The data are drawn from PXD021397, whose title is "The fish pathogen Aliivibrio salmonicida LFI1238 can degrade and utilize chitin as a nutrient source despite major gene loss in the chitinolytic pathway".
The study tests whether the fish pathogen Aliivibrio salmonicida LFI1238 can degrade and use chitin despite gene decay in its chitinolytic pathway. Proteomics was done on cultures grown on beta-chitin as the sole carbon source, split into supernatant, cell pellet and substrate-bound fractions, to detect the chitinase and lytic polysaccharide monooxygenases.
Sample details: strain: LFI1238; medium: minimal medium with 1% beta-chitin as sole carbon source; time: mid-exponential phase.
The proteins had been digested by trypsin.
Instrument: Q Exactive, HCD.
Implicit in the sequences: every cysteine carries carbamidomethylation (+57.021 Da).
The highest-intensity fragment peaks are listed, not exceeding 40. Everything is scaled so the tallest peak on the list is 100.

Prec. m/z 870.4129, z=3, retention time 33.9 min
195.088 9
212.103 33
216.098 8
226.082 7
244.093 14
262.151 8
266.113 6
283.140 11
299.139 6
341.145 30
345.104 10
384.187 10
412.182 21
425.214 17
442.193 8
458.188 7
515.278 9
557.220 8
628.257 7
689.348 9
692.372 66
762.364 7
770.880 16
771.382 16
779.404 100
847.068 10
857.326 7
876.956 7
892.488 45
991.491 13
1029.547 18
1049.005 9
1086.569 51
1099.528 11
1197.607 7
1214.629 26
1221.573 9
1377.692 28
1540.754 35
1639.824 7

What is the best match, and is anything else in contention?
APNETDGGDLVYYQGHISPGIYSR, probability 99%

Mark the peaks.
195.088: internal GH
212.103: internal PN
216.098: internal NE-CO
226.082: internal NE-H2O
244.093: internal NE
262.151: y2
266.113: b3-NH3
283.140: b3
341.145: internal PNE
345.104: internal DGGD
384.187: a4
412.182: b4
425.214: y3
442.193: internal PNET
515.278: y9²⁺
557.220: internal PNETD
628.257: b6
689.348: y12²⁺
692.372: y6
770.880: y13²⁺
771.382: y13²⁺+i
779.404: y7
857.326: b9
876.956: y15²⁺
892.488: y8
991.491: y18²⁺
1029.547: y9
1049.005: y19²⁺
1086.569: y10
1099.528: y20²⁺
1197.607: y11-NH3
1214.629: y11
1377.692: y12
1540.754: y13
1639.824: y14

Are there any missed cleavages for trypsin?
Count: 0.

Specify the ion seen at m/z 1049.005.
Ion: y19²⁺. m/z: 1049.005. Corresponds to the last 19 residues (DGGDLVYYQGHISPGIYSR), charge 2+.

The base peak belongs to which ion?
That peak, m/z 779.404, is y7: the last 7 residues (SPGIYSR), charge 1+.

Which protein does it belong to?
Pyruvate dehydrogenase E1 component (aceE, B6ELF6), residues 126 to 149.